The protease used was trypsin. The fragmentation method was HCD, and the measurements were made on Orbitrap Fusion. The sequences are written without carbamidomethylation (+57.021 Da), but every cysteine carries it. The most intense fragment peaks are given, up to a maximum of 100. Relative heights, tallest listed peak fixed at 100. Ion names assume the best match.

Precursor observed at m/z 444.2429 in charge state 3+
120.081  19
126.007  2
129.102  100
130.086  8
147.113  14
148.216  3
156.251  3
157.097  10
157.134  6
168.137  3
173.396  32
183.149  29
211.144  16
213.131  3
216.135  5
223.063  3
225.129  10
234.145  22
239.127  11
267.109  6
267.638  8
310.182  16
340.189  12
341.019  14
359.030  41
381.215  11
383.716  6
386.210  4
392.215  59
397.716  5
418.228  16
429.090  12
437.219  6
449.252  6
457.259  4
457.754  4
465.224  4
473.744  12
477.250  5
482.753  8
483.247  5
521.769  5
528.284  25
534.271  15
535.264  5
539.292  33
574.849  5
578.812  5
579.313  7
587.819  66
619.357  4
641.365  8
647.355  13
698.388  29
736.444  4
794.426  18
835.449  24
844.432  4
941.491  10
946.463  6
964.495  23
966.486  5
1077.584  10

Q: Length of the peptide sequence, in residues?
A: The peptide is 12 residues long.

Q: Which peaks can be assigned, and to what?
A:
m/z 147.113: y_1
m/z 234.145: y_2
m/z 381.215: y_3
m/z 528.284: y_4
m/z 641.365: y_5
m/z 698.388: y_6
m/z 835.449: y_7
m/z 418.228: y_7^2
m/z 964.495: y_8
m/z 482.753: y_8^2
m/z 1077.584: y_9
m/z 539.292: y_9^2
m/z 587.819: y_10^2
m/z 392.215: y_10^3
m/z 157.097: b_2
m/z 130.086: y_1-NH3
m/z 216.135: y_2-H2O
m/z 473.744: y_8-H2O^2
m/z 578.812: y_10-H2O^2
m/z 129.102: a_2
m/z 183.149: internal-PL-CO
m/z 211.144: internal-PL
m/z 267.109: internal-EH
m/z 340.189: internal-PLE
m/z 437.219: internal-LEHG
m/z 477.250: internal-PLEH
m/z 534.271: internal-PLEHG
m/z 647.355: internal-PLEHGL
m/z 120.081: imm(F)

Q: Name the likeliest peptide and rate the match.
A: GVPLEHGLFFSK
Match confidence: 0.99